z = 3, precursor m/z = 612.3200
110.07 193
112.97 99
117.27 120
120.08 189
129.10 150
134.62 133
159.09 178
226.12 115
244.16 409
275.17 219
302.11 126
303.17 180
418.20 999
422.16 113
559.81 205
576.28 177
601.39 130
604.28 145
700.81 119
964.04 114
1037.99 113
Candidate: [+26.0157]-LYDWIPQNDLLGHPK
Match confidence: low, 40%
Fragment assignments: y2 at 244.16, y10++ at 559.81, b2 at 303.17, b3 at 418.20, b4 at 604.28, y1-H2O at 129.10, a2 at 275.17, a4 at 576.28, int. PQ at 226.12, int. DW at 302.11, H immonium at 110.07, W immonium at 159.09

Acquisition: Organism of origin: Homo sapiens. Sample details: run type: fraction series; material: kidney cortex biopsy, pooled; fraction: gel slice 13. Protease used: trypsin. Instrument | Q Exactive HF.